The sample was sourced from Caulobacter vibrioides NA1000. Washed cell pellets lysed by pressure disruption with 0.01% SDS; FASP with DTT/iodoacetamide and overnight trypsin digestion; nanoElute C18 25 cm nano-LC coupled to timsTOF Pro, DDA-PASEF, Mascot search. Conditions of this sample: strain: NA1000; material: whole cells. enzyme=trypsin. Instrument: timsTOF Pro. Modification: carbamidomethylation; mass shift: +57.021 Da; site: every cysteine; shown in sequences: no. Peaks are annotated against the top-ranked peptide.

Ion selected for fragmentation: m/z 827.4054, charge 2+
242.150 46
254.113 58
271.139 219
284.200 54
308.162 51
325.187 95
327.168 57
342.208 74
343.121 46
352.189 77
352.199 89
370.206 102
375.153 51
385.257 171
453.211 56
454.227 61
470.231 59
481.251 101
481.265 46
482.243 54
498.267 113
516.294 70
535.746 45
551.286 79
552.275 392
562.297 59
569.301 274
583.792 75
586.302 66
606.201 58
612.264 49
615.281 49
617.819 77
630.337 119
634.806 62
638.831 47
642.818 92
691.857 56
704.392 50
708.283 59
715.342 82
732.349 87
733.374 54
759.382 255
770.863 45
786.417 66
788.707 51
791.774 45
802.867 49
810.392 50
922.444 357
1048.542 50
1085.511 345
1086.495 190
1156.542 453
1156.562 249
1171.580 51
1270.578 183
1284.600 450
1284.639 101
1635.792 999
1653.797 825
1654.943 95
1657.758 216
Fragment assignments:
385.257,y3+ +PLR
516.294,y4+ +M
630.337,y5+ +N
759.382,y6+ +E
922.444,y7+ +Y
1085.511,y8+ +Y
1156.542,y9+ +A
1284.600,y10+ +Q
271.139,b3+ +QAA
370.206,b4+ +V
498.267,b5+ +Q
569.301,b6+ +A
453.211,y7-NH3++
254.113,b3-NH3+
352.199,b4-H2O+
551.286,b6-H2O+
552.275,b6-NH3+
715.342,b7-NH3+
1653.797,precursor+
242.150,internal-AAV
Matches:
- QAAVQAYYENMPLR: 99%
Molecular formula: C73H112N20O22S
Theoretical neutral mass: 1652.7981 Da
Matched intensity: 52%
Bond coverage: 9 of 13
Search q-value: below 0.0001
Neutral mass: 1652.796 Da
Residues whose order the peaks leave open: Q1-A3, P12-R14